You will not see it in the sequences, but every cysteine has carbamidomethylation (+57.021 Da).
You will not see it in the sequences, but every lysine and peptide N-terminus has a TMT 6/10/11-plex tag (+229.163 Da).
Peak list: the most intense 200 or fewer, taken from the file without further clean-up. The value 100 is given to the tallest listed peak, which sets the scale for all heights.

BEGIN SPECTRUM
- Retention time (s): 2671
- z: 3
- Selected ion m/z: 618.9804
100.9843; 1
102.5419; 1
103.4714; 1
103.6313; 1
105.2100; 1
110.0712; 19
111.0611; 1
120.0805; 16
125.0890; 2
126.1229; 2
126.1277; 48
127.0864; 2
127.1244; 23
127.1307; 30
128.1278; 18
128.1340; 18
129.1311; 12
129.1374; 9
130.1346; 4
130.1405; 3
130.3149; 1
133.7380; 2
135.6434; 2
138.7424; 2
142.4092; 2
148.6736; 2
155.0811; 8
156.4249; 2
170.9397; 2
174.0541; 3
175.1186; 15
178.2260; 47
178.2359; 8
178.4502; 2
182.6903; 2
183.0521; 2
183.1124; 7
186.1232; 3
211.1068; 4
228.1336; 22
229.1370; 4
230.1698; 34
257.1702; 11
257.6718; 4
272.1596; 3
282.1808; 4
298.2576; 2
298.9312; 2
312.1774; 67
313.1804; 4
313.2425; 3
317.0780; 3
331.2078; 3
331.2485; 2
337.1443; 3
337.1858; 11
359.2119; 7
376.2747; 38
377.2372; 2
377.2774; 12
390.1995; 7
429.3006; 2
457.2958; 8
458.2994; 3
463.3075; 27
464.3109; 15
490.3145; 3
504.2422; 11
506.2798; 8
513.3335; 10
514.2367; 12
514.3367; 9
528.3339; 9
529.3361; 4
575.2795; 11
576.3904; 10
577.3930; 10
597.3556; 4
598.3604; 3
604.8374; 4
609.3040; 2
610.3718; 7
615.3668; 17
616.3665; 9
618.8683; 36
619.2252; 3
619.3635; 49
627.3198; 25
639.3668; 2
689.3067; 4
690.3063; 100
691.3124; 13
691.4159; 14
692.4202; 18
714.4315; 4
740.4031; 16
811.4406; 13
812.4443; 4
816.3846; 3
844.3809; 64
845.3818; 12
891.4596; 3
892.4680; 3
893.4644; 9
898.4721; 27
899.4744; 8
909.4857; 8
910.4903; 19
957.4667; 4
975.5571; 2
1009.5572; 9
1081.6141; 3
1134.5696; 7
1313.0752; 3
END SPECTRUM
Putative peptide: CNADPGLSALLSDHR 99%
Molecular formula: C74[13C]4H128N23[15N]O26S
Calculated monoisotopic mass: 1853.9257 Da
Intensity explained: 52%
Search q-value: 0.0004
Protein's organism: Rattus norvegicus
Ions assigned:
Imm-H: 110.0712
reporter ion: 126.1229
reporter ion: 126.1277
internal PG-CO: 127.0864
reporter ion: 127.1244
reporter ion: 127.1307
reporter ion: 128.1278
reporter ion: 128.1340
reporter ion: 129.1311
reporter ion: 129.1374
reporter ion: 130.1346
reporter ion: 130.1405
internal PG: 155.0811
y1: 175.1186
cleaved tag: 230.1698
internal LSA: 272.1596
y2: 312.1774
y2 isotope: 313.1804
b1: 390.1995
b2: 504.2422
y9^2+: 506.2798
y4: 514.2367
b3: 575.2795
y5-H2O: 609.3040
y5: 627.3198
b4: 690.3063
b4 isotope: 691.3124
y6: 740.4031
y7: 811.4406
y7 isotope: 812.4443
a6: 816.3846
b6: 844.3809
b6 isotope: 845.3818
y8: 898.4721
y8 isotope: 899.4744
b7: 957.4667
Another precursor seems to contribute: GAVASVTFDDFHK, 3+, precursor 618.01. Ions: y1 376.2747, b3 457.2958, y2 513.3335, b4 528.3339, b5 615.3668, b6 714.4315

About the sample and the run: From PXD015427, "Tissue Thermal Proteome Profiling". Sample source (organism): Rattus norvegicus. The proteins were cleaved with trypsin. Run on Q Exactive, fragmented with HCD.